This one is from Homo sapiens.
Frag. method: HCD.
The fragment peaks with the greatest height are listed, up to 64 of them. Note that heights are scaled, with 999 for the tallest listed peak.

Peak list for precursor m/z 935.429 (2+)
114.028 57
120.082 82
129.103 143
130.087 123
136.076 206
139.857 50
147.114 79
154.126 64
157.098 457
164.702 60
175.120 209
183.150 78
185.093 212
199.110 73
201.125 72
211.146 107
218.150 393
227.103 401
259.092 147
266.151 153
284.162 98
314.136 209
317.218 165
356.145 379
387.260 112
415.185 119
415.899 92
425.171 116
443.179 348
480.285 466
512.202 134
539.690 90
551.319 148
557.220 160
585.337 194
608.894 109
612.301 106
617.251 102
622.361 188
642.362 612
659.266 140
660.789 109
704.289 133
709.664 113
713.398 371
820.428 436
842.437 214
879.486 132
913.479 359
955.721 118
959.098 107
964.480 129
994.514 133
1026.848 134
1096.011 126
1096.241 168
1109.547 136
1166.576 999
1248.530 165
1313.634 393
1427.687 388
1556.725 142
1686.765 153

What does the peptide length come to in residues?
The peptide has 18 residues.

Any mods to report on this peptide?
Nope.

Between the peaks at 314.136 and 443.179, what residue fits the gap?
The spacing comes out at 129.043. That corresponds to glutamate (E), residue mass 129.043.

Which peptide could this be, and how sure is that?
SPEENFGDDSGLAAYVAK
Match probability: 0.99

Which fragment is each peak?
120.08 (immonium F), 129.10 (y1-H2O), 130.09 (y1-NH3), 136.08 (immonium Y), 147.11 (y1), 157.10 (a2), 185.09 (b2), 199.11 (internal-PE-CO), 201.13 (y2-NH3), 218.15 (y2), 227.10 (internal-PE), 259.09 (internal-EE), 314.14 (b3), 317.22 (y3), 356.15 (internal-PEE), 415.19 (a4), 425.17 (b4-H2O), 443.18 (b4), 480.29 (y4), 551.32 (y5), 557.22 (b5), 622.36 (y6), 704.29 (b6), 879.49 (y9), 994.51 (y10), 1109.55 (y11), 1166.58 (y12), 1313.63 (y13), 1427.69 (y14), 1556.73 (y15)